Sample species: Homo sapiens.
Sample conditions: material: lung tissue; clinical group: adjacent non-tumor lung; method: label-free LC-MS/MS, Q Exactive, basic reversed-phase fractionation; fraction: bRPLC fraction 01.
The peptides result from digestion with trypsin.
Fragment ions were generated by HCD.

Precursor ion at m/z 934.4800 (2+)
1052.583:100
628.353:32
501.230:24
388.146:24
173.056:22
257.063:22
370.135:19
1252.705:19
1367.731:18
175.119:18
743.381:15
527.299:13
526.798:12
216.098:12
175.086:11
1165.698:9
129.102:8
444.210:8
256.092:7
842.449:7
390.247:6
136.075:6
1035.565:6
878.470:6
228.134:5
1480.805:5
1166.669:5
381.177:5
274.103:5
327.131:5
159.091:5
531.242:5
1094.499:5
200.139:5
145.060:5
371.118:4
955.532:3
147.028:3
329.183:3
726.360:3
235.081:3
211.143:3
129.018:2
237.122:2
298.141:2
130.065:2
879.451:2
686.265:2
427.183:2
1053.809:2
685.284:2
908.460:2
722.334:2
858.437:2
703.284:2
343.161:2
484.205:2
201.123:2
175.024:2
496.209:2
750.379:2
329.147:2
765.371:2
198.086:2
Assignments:
* 175.119 = y(1)
* 390.247 = y(3)
* 527.299 = y(4)
* 628.353 = y(5)
* 743.381 = y(6)
* 842.449 = y(7)
* 955.532 = y(8)
* 1052.583 = y(9)
* 526.798 = y(9)^2
* 1252.705 = y(11)
* 1367.731 = y(12)
* 1480.805 = y(13)
* 173.056 = b(1)
* 274.103 = b(2)
* 388.146 = b(3)
* 501.230 = b(4)
* 703.284 = b(6)
* 726.360 = y(6)-NH3
* 1035.565 = y(9)-NH3
* 256.092 = b(2)-H2O
* 370.135 = b(3)-H2O
* 371.118 = b(3)-NH3
* 484.205 = b(4)-NH3
* 685.284 = b(6)-H2O
* 686.265 = b(6)-NH3
* 145.060 = a(1)
* 198.086 = int TN-H2O
* 200.139 = int NL-CO
* 201.123 = int SL
* 211.143 = int LP
* 216.098 = int TN
* 228.134 = int NL
* 329.183 = int TNL
* 343.161 = int NLD
* 444.210 = int TNLD
First choice: (+43.01)-ETNLDSLPLVDTHSKR, probability 99%
Modifications: carbamylation on the N-terminus
Elemental formula: C78H130N24O29
Calculated monoisotopic mass: 1866.9436 Da
Error: +1.0 ppm
Explained intensity: 76%
Source protein: Vimentin (VIM, P08670)
Location: 425-440
Neutral mass: 1866.945 Da